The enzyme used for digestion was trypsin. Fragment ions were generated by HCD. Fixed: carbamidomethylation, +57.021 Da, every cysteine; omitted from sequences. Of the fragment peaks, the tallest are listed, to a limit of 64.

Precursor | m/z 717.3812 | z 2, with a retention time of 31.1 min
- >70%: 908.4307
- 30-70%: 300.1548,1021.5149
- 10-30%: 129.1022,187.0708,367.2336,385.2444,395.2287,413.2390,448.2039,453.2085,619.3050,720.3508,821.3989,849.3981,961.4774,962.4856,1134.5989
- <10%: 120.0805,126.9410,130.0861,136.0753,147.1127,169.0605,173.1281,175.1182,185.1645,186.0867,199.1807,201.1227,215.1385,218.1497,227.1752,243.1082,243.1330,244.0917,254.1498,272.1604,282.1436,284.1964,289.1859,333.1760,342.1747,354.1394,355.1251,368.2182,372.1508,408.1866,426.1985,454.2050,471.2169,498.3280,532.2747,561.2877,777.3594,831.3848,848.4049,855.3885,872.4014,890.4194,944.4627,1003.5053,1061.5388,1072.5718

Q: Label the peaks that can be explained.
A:
- 147.1127: y1 +K
- 218.1497: y2 +A
- 289.1859: y3 +A
- 532.2747: y5 +NE
- 619.3050: y6 +S
- 720.3508: y7 +T
- 821.3989: y8 +T
- 908.4307: y9 +S
- 1021.5149: y10 +L
- 1134.5989: y11 +L
- 187.0708: b2 +EG
- 300.1548: b3 +L
- 413.2390: b4 +L
- 129.1022: y1-H2O
- 130.0861: y1-NH3
- 201.1227: y2-NH3
- 890.4194: y9-H2O
- 1003.5053: y10-H2O
- 169.0605: b2-H2O
- 282.1436: b3-H2O
- 395.2287: b4-H2O
- 272.1604: a3
- 385.2444: a4
- 199.1807: internal LL-CO
- 227.1752: internal LL
- 244.0917: internal NE
- 284.1964: internal GLL

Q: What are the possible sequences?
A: EGLLLSTTSNEAAK
Confidence: near certain, 99%

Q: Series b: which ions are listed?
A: b2, b3 and b4.

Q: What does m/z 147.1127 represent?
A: m/z 147.1127, ion y1, the last residue (K), charge 1+.

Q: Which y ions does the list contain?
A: y1, y2, y3, y5, y6, y7, y8, y9, y10 and y11.

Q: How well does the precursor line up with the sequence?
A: Theoretical m/z 717.3777; mass error +4.8 ppm.